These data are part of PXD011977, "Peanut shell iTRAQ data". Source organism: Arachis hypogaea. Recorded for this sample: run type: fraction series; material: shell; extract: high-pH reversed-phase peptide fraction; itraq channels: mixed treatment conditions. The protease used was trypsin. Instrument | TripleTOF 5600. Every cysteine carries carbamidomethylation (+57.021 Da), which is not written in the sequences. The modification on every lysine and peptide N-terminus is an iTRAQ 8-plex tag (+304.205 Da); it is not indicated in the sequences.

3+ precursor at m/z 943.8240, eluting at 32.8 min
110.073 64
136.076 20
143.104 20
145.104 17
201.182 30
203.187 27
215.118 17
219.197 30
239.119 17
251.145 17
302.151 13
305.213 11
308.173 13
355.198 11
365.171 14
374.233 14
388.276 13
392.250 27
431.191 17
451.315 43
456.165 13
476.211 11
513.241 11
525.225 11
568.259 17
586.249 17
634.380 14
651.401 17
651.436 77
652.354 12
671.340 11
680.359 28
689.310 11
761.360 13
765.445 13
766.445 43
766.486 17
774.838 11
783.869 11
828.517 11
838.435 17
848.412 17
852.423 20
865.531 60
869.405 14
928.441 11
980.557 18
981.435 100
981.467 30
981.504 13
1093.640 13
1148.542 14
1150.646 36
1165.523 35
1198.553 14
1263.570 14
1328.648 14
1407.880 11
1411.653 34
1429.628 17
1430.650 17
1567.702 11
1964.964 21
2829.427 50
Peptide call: SSNSWDPSYTHIGIDVN(deam)SIK [98%]
Molecular formula: C111[13C]14H193N31[15N]2O41
Theoretical neutral mass: 2828.4442 Da
Precursor mass error: +2.1 ppm
Explained intensity: 42%
Bond coverage: 12 of 19
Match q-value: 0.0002
Precursor neutral mass: 2828.450 Da
Order not shown by the fragments: S2-S4, W5-D6, P7-S8, Y9-T10, V16-N17, S18-I19
Fragment ions: 110.073 = imm. H | 136.076 = imm. Y | 305.213 = whole tag | 308.173 = internal-HIG | 392.250 = b1 | 451.315 = y1 | 651.436 = y3 | 652.354 = a4 | 680.359 = b4 | 783.869 = b11++ | 848.412 = b5-H2O | 865.531 = y5 | 980.557 = y6 | 981.467 = b6 | 1093.640 = y7 | 1150.646 = y8 | 1165.523 = b8 | 1411.653 = b10-H2O | 1429.628 = b10 | 1964.964 = b15